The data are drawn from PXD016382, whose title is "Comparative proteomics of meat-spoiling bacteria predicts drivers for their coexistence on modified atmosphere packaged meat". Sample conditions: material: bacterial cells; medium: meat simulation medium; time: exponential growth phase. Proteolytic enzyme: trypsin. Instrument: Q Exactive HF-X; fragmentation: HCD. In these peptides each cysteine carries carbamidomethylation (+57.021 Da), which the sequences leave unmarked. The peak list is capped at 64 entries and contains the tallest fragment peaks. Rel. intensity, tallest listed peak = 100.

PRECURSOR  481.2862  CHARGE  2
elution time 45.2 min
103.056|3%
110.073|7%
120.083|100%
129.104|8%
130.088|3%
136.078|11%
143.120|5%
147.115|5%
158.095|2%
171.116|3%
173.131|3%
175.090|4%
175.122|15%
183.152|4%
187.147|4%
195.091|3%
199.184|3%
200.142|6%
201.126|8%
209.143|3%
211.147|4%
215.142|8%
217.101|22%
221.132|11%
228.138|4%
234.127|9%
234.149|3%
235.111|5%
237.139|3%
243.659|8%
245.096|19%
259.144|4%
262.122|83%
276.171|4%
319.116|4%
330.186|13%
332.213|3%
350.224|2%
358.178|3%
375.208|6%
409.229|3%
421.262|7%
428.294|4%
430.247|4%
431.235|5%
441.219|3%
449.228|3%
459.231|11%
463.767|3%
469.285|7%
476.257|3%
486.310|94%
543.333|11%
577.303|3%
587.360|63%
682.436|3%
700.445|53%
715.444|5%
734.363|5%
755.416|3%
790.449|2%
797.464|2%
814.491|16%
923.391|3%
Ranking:
- FNITPITR, 99%
Molecular formula: C44H72N12O12 | Monoisotopic mass: 960.5393 Da | Protein: DUF1129 domain-containing protein (BTBSAS_60091, A0A1D2JYV6) | Position in protein: 213-220 | Species: Brochothrix thermosphacta | Observed mass: 960.558 Da
Peak identities:
| m/z | ion |
|---|---|
| 175.122 | y1 +R |
| 276.171 | y2 +T |
| 486.310 | y4 +PI |
| 243.659 | y4^2+ |
| 587.360 | y5 +T |
| 700.445 | y6 +I |
| 814.491 | y7 +N |
| 262.122 | b2 +FN |
| 375.208 | b3 +I |
| 476.257 | b4 +T |
| 158.095 | y1-NH3 |
| 259.144 | y2-NH3 |
| 469.285 | y4-NH3 |
| 682.436 | y6-H2O |
| 797.464 | y7-NH3 |
| 245.096 | b2-NH3 |
| 358.178 | b3-NH3 |
| 459.231 | b4-NH3 |
| 234.127 | a2 |
| 183.152 | internal-PI-CO |
| 187.147 | internal-IT-CO |
| 200.142 | internal-NI-CO |
| 211.147 | internal-PI |
| 215.142 | internal-IT |
| 228.138 | internal-NI |
| 120.083 | Imm-F |